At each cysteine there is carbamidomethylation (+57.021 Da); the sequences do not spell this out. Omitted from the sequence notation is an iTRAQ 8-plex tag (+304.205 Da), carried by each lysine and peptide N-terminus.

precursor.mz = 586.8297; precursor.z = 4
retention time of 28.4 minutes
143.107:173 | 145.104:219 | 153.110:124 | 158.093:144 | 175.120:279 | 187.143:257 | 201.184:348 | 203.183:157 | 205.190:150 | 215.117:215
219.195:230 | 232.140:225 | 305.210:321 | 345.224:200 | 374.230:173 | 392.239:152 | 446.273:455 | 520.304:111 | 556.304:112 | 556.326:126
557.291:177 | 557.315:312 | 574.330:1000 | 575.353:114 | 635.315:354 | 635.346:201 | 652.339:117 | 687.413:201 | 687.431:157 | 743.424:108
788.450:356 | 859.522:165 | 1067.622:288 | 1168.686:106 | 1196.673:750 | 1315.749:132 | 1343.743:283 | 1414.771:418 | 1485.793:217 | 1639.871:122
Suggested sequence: SQDKEFAAATIQTIGR
Certainty: 0.99
Modified residues: only the fixed ones
Error: -4.7 ppm
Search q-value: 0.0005
Protein's organism: Felis catus
Residues the ladder does not order: D3-K4
Peak labels:
143.107:173 unknown | 145.104:219 unknown | 153.110:124 unknown | 158.093:144 y1-NH3 | 175.120:279 y1 | 187.143:257 unknown | 201.184:348 unknown | 203.183:157 unknown | 205.190:150 unknown | 215.117:215 y2-NH3
219.195:230 unknown | 232.140:225 y2 | 305.210:321 intact tag | 345.224:200 y3 | 374.230:173 unknown | 392.239:152 b1 | 446.273:455 y4 | 520.304:111 b2 | 556.304:112 unknown | 556.326:126 y5-H2O
557.291:177 unknown | 557.315:312 unknown | 574.330:1000 y5 | 575.353:114 unknown | 635.315:354 unknown | 635.346:201 unknown | 652.339:117 unknown | 687.413:201 y6 | 687.431:157 unknown | 743.424:108 b8 2+
788.450:356 y7 | 859.522:165 unknown | 1067.622:288 b4 | 1168.686:106 unknown | 1196.673:750 b5 | 1315.749:132 a6 | 1343.743:283 b6 | 1414.771:418 b7 | 1485.793:217 b8 | 1639.871:122 b10-H2O

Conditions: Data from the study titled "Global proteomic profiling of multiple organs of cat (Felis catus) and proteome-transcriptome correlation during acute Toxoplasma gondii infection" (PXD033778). In terms of species, the sample is from Felis catus. Sample conditions: time: 7 days post-infection. For digestion, trypsin was used. Mass spectrometer: TripleTOF 5600.